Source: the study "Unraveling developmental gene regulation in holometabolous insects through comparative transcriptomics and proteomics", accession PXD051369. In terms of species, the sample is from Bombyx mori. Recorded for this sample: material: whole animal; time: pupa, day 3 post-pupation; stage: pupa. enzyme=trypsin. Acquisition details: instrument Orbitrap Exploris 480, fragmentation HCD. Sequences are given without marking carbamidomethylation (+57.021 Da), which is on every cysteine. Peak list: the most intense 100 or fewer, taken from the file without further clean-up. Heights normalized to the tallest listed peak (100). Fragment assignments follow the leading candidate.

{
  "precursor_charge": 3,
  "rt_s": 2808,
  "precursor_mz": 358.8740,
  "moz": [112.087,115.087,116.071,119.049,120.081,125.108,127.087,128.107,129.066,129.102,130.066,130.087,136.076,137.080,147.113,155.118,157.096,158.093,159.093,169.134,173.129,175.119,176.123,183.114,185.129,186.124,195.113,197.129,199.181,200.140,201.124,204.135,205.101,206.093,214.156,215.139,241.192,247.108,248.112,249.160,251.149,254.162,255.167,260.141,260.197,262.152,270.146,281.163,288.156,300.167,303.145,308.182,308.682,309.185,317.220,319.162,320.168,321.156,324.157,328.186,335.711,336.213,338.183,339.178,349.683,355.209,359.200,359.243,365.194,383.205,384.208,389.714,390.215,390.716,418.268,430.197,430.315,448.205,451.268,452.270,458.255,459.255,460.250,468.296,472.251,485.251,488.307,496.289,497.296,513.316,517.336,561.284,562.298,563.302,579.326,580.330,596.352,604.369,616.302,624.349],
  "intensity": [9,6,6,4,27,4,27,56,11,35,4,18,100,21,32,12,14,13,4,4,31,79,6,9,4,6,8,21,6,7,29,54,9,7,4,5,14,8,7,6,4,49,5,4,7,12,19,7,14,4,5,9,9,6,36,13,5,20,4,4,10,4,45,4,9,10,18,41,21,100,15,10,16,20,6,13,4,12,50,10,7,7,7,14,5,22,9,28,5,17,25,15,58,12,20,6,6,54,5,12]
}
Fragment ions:
  112.09 immonium R-17
  136.08 immonium Y
  137.08 immonium Y 13C
  158.09 y1-17
  175.12 y1
  176.12 y1 13C
  254.16 b2
  255.17 b2 13C
  321.16 y2-17
  338.18 y2
  355.21 a3
  365.19 b3-18
  383.21 b3
  384.21 b3 13C
  451.27 y3
  452.27 y3 13C
  468.30 a4
  496.29 b4
  497.30 b4 13C
  562.30 y4-17
  563.30 y4-17 13C
  579.33 y4
  580.33 y4 13C
  596.35 a5
  624.35 b5
Candidate: RPEIQIYR
P(correct): 99%
Alternatives: -
Mods: none; Calculated monoisotopic mass: 1073.5982 Da; Share of listed intensity explained: 41%; Bonds covered: 6 of 7; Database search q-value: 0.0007; Measured neutral mass: 1073.600 Da